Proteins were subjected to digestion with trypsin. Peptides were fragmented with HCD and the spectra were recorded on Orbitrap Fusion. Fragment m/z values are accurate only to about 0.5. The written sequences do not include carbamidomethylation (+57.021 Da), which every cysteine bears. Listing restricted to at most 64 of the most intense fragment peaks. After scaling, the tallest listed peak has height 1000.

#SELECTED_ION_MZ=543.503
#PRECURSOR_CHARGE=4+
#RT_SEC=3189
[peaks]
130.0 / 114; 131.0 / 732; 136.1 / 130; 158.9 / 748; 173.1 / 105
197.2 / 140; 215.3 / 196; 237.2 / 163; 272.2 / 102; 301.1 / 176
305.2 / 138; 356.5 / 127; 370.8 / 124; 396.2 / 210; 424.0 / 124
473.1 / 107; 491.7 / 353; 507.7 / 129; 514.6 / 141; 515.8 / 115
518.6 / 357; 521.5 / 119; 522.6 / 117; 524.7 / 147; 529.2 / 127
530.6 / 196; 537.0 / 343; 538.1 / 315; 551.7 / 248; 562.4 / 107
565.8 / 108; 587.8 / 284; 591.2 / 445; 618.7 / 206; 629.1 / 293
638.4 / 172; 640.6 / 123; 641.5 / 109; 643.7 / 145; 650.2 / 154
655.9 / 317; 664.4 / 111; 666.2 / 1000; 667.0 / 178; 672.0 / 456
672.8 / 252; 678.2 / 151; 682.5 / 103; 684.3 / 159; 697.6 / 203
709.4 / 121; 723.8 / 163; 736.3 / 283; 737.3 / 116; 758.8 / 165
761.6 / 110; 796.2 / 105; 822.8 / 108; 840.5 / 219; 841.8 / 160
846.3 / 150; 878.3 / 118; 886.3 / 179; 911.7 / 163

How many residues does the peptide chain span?
The peptide is 19 residues long.

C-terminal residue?
Lysine, written K.

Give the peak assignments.
y3 = 305.2, y6 = 638.4, y8 = 840.5, y9 = 911.7, y14+++ = 537.0, y15++ = 886.3, y15+++ = 591.2, y17+++ = 672.0, b2 = 158.9, b9++ = 562.4, b11++ = 666.2, b7-H2O = 846.3, a2 = 131.0, Imm-Y = 136.1

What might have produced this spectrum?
{"SAEIYHYMQHASDYGLSAK": 0.99}

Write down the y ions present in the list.
y3, y6, y8, y9, y14, y15 and y17.

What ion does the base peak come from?
The ion b11++ accounts for m/z 666.2: the first 11 residues (SAEIYHYMQHA), charge 2+.

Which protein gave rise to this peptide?
Dihydrolipoyl dehydrogenase (pdhD, Q8KTE6), residues 56 to 74; number of other genes with the same peptide: 2.

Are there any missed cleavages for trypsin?
Missed sites: 0.